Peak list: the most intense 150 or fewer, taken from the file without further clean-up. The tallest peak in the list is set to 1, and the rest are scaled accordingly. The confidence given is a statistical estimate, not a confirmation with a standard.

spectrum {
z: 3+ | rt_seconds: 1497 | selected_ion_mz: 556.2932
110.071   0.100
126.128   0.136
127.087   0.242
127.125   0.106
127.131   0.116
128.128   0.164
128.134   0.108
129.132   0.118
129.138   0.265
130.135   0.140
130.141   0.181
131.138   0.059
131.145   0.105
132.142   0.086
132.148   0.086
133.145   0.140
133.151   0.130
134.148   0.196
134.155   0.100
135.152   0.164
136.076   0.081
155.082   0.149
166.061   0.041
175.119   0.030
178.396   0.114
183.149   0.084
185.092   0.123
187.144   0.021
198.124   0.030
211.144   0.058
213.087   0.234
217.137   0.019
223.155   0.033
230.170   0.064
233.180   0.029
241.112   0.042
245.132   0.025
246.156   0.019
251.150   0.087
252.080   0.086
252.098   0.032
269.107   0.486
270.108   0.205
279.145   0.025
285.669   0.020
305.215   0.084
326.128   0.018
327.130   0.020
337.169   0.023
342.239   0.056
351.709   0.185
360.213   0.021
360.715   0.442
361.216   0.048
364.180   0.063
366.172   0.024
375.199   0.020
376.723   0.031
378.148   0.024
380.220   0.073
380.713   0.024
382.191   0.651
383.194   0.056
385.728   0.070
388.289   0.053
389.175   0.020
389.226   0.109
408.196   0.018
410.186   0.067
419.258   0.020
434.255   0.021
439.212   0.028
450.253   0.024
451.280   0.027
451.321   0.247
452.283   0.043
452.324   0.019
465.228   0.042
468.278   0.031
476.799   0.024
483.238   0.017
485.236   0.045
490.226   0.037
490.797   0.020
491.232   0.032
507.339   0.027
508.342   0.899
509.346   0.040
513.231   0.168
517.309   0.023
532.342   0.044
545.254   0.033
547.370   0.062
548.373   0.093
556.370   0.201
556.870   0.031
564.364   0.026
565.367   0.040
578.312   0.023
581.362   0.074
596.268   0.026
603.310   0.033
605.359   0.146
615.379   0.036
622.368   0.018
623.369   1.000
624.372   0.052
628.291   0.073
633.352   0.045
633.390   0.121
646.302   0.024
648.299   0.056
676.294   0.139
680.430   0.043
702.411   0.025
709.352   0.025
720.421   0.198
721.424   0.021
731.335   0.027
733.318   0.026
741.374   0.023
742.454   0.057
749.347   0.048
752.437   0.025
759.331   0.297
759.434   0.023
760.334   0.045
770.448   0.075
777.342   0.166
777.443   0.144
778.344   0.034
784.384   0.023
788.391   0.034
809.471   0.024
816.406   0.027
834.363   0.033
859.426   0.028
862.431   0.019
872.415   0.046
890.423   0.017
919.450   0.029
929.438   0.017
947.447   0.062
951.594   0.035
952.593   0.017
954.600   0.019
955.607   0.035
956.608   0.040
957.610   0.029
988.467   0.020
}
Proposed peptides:
* MHLMYTLGPDGK[TMTpro] | 99%
PTMs: a TMTpro tag on K12
Calculated monoisotopic mass: 1665.8543 Da
Mass error: +2.1 ppm
Backbone bonds with an ion: 10 of 11
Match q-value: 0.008
Species: Saccharomyces cerevisiae
Precursor neutral mass: 1665.858 Da
Peak assignments:
110.071 → immonium H
126.128 → reporter
127.087 → GP-CO internal
127.125 → reporter
127.131 → reporter
128.128 → reporter
128.134 → reporter
129.132 → reporter
129.138 → reporter
130.135 → reporter
130.141 → reporter
131.138 → reporter
131.145 → reporter
132.142 → reporter
132.148 → reporter
133.145 → reporter
133.151 → reporter
134.148 → reporter
134.155 → reporter
135.152 → reporter
136.076 → immonium Y
155.082 → GP internal
185.092 → PD-CO internal
213.087 → PD internal
217.137 → LM-CO internal
223.155 → HL-CO internal
241.112 → a2
245.132 → LM internal
251.150 → HL internal
269.107 → b2
270.108 → GPD internal
305.215 → whole tag
327.130 → GPDG internal
351.709 → y4-H2O(2+)
360.715 → y4(2+)
361.216 → y4(2+)+i
364.180 → b3-H2O
380.220 → y5-H2O(2+)
380.713 → y5-NH3(2+)
382.191 → b3
383.194 → LGPD internal
389.175 → b6(2+)
389.226 → y5(2+)
408.196 → LMY internal
451.321 → y1
452.324 → y1+i
485.236 → a4
508.342 → y2
509.346 → y2+i
513.231 → b4
545.254 → HLMY internal
605.359 → y3-H2O
623.369 → y3
624.372 → y3+i
648.299 → a5
676.294 → b5
702.411 → y4-H2O
720.421 → y4
721.424 → y4+i
749.347 → a6
759.331 → b6-H2O
759.434 → y5-H2O
760.334 → b6-H2O+i
777.342 → b6
777.443 → y5
778.344 → b6+i
862.431 → a7
872.415 → b7-H2O
890.423 → b7
919.450 → a8
929.438 → b8-H2O
947.447 → b8

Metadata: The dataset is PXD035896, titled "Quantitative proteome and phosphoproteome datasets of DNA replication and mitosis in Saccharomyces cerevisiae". Taxon: Saccharomyces cerevisiae. Cells harvested by centrifugation, rinsed with 20% TCA, digested, TMT-labelled and multiplexed; proteome and phosphopeptide-enriched fractions analysed on Orbitrap Fusion Lumos and Orbitrap Eclipse. Sample details: strain: W303; material: cells; genotype: wild type; medium: YEPD (yeast extract, peptone, glucose); method: TMT isobaric labelling. Digestion of the proteins employed trypsin. These are HCD spectra.